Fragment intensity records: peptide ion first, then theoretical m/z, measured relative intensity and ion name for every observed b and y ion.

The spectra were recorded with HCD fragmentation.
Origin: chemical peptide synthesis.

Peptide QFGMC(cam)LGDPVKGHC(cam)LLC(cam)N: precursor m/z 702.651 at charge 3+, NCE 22
133.061[0.425] <y1>
276.134[0.272] <b2>
293.091[0.944] <y2>
406.175[0.125] <y3>
464.196[0.193] <b4>
599.297[0.762] <y10 2+>
685.321[0.603] <y12 2+>
741.863[0.498] <y13 2+>
821.879[0.848] <y14 2+>
850.889[0.117] <b15 2+>
873.371[0.118] <y7>
887.399[0.142] <y15 2+>
907.431[0.265] <b16 2+>
915.910[1.000] <y16 2+>
989.444[0.169] <y17 2+>
1001.466[0.106] <y8>
1197.587[0.225] <y10>

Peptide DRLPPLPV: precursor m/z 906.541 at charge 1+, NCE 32
215.139[0.191] <y2>
272.135[0.319] <b2>
385.219[0.302] <b3>
482.272[0.032] <b4>
522.329[1.000] <y5>
692.409[0.194] <b6>
791.514[0.834] <y7>

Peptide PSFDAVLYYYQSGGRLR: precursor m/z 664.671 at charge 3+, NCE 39
175.119[0.713] <y1>
185.092[0.789] <b2>
288.203[0.157] <y2>
332.160[0.041] <b3>
387.222[0.047] <y7 2+>
447.187[0.393] <b4>
468.754[0.176] <y8 2+>
518.225[0.127] <b5>
550.286[0.248] <y9 2+>
558.347[0.107] <y5>
631.817[0.429] <y10 2+>
645.379[0.206] <y6>
688.359[0.601] <y11 2+>
737.894[0.261] <y12 2+>
773.412[1.000] <y13 2+>
830.926[0.330] <y14 2+>
893.440[0.032] <b8>
904.460[0.306] <y15 2+>
936.501[0.324] <y8>
947.976[0.492] <y16 2+>
1099.564[0.359] <y9>
1262.628[0.269] <y10>
1375.712[0.176] <y11>

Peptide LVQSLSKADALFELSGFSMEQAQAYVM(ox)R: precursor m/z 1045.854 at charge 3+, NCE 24
175.119[0.210] <y1>
213.160[0.069] <b2>
322.154[0.558] <y2>
328.165[0.033] <y5 2+>
341.218[0.118] <b3>
392.195[0.028] <y6 2+>
421.223[0.910] <y3>
428.250[0.067] <b4>
507.285[0.034] <b10 2+>
541.334[0.115] <b5>
556.264[0.024] <y9 2+>
563.827[0.109] <b11 2+>
584.286[1.000] <y4>
621.784[0.052] <y10 2+>
628.366[0.093] <b6>
637.361[0.147] <b12 2+>
655.323[0.836] <y5>
665.300[0.059] <y11 2+>
701.882[0.649] <b13 2+>
738.834[0.083] <y12 2+>
756.461[0.072] <b7>
758.424[0.276] <b14 2+>
783.382[0.663] <y6>
801.940[0.145] <b15 2+>
810.861[0.085] <y14 2+>
827.499[0.072] <b8>
830.451[0.072] <b16 2+>
854.419[0.599] <y7>
867.403[0.059] <y15 2+>
903.985[0.111] <b17 2+>
942.525[0.106] <b9>
947.501[0.124] <b18 2+>
982.477[0.435] <y8>
1013.563[0.197] <b10>
1077.543[0.067] <b20 2+>
1111.520[0.452] <y9>
1126.647[0.378] <b11>
1141.572[0.068] <b21 2+>
1177.091[0.089] <b22 2+>
1241.120[0.045] <b23 2+>
1242.561[0.290] <y10>
1273.715[0.173] <b12>
1276.639[0.118] <b24 2+>
1329.593[0.426] <y11>
1402.758[0.146] <b13>
1476.661[0.094] <y12>
1515.842[0.117] <b14>
1533.682[0.172] <y13>
1602.874[0.069] <b15>
1620.714[0.139] <y14>
1659.895[0.039] <b16>
1806.964[0.040] <b17>

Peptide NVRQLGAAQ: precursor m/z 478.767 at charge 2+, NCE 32
147.076[1.000] <y1>
214.119[0.036] <b2>
218.114[0.399] <y2>
289.151[0.014] <y3>
334.696[0.029] <b6 2+>
346.172[0.029] <y4>
370.214[0.109] <b7 2+>
370.220[0.109] <b3>
498.278[0.074] <b4>
611.362[0.110] <b5>
668.384[0.247] <b6>
739.421[0.680] <b7>
743.416[0.177] <y7>
810.458[0.579] <b8>

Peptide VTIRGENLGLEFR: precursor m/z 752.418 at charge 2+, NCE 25
175.119[0.101] <y1>
322.187[0.971] <y2>
451.230[0.058] <y3>
656.373[0.111] <b6>
848.462[0.224] <y7>
883.500[0.065] <b8>
1034.526[0.327] <y9>
1053.605[0.075] <b10>
1182.648[1.000] <b11>
1329.716[0.107] <b12>

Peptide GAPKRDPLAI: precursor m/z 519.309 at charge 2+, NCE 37
129.066[0.243] <b2>
132.102[0.296] <y1>
203.139[0.283] <y2>
313.174[0.124] <b6 2+>
354.214[1.000] <b4>
361.701[0.032] <b7 2+>
413.276[0.109] <y4>
418.243[0.067] <b8 2+>
453.761[0.101] <b9 2+>
455.279[0.480] <y8 2+>
490.798[0.025] <y9 2+>
510.315[0.071] <b5>
625.342[0.457] <b6>
684.404[0.142] <y6>
722.394[0.068] <b7>
812.499[0.170] <y7>
835.478[0.171] <b8>
906.516[0.149] <b9>
909.552[0.523] <y8>

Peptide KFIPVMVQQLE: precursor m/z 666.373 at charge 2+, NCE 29
148.060[0.323] <y1>
261.145[0.498] <y2>
276.171[0.068] <b2>
358.712[0.025] <b6 2+>
389.203[0.106] <y3>
389.255[1.000] <b3>
408.246[0.129] <b7 2+>
472.275[0.082] <b8 2+>
486.307[0.021] <b4>
517.262[0.126] <y4>
536.305[0.218] <b9 2+>
585.376[0.227] <b5>
592.847[0.064] <b10 2+>
616.330[0.035] <y5>
716.416[0.305] <b6>
747.371[0.031] <y6>
815.485[0.360] <b7>
846.439[0.004] <y7>
1071.602[0.398] <b9>
1184.686[0.048] <b10>

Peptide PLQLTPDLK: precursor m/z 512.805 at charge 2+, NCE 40
147.113[0.355] <y1>
211.144[0.330] <b2>
260.197[0.422] <y2>
339.203[1.000] <b3>
452.287[0.299] <b4>
553.334[0.157] <b5>
650.387[0.030] <b6>

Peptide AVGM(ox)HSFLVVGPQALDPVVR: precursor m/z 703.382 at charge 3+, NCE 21
175.119[0.094] <y1>
470.309[0.266] <y4>
479.744[0.235] <b9 2+>
497.788[1.000] <y9 2+>
526.298[0.683] <y10 2+>
557.789[0.164] <b11 2+>
575.833[0.318] <y11 2+>
585.336[0.285] <y5>
670.345[0.174] <b13 2+>
698.420[0.389] <y6>
705.864[0.523] <b14 2+>
762.406[0.119] <b15 2+>
769.457[0.317] <y7>
859.413[0.162] <b8>
958.482[0.363] <b9>
994.568[0.247] <y9>
1051.589[0.234] <y10>
1057.550[0.557] <b10>
1114.571[0.437] <b11>

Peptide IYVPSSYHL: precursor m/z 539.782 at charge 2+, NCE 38
132.102[0.103] <y1>
269.161[0.986] <y2>
277.155[1.000] <b2>
352.174[0.079] <y6 2+>
432.224[0.103] <y3>
519.256[0.109] <y4>
606.288[0.153] <y5>
703.341[0.738] <y6>
802.409[0.212] <y7>

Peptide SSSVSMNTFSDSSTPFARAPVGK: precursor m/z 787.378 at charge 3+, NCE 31
147.113[0.231] <y1>
175.071[0.278] <b2>
204.134[0.285] <y2>
262.103[0.195] <b3>
400.255[0.215] <y4>
471.780[0.131] <y9 2+>
609.336[0.109] <y12 2+>
710.365[0.191] <y14 2+>
783.899[0.276] <y15 2+>
834.423[0.354] <y16 2+>
891.444[0.399] <y17 2+>
942.552[0.777] <y9>
956.965[0.374] <y18 2+>
1000.481[1.000] <y19 2+>
1043.600[0.140] <y10>
1093.531[0.186] <y21 2+>
1217.664[0.259] <y12>
1419.723[0.182] <y14>